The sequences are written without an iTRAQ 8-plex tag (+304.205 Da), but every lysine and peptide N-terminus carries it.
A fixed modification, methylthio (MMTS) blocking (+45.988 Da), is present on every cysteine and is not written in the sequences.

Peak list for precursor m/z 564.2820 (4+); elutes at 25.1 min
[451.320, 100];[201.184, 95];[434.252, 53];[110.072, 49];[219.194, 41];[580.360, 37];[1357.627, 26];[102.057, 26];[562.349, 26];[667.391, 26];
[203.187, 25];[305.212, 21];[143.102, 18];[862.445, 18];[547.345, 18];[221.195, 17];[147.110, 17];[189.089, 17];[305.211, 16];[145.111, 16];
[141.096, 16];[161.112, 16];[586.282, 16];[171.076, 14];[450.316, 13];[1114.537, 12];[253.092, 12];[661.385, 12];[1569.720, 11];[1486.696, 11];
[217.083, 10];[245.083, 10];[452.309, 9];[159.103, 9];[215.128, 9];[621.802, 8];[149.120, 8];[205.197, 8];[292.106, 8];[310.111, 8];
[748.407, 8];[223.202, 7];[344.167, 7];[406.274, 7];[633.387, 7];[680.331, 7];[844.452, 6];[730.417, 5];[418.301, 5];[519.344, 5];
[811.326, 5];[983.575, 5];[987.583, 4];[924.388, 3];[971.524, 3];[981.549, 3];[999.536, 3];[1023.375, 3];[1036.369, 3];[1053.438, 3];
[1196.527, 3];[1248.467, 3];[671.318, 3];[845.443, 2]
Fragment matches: y1 +K 451.32; y2 +E 580.36; y3 +S 667.39; b1 +E 434.25; b2 +L 547.35; b3 +N 661.39; b4 +S 748.41; b5 +N 862.45; b6 +H 999.54; b7 +D 1114.54; b8²⁺ +G 586.28; b9²⁺ +A 621.80; b10 +D 1357.63; b11 +E 1486.70; y2-H2O 562.35; b4-H2O 730.42; b5-H2O 844.45; b5-NH3 845.44; b12-H2O 1569.72; a2 519.34; a3 633.39; a6 971.52; internal TS-H2O 171.08; internal TS 189.09; internal SE 217.08; internal HD 253.09; immonium H 110.07; whole tag 305.21
Top hit: ELNSNHDGADETSEK - 99%
Mods: only the fixed ones | Formula: C78[13C]14H148N26[15N]2O37 | Calculated mass: 2253.0971 Da | Share of listed intensity explained: 54% | Cleavages seen: 14 of 14 | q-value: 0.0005 | Organism: Homo sapiens | Residues whose order the peaks leave open: none

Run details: This one is from Homo sapiens. Sample conditions: strain: Calu-3; material: cells. Protease: trypsin. Data were collected on TripleTOF 5600.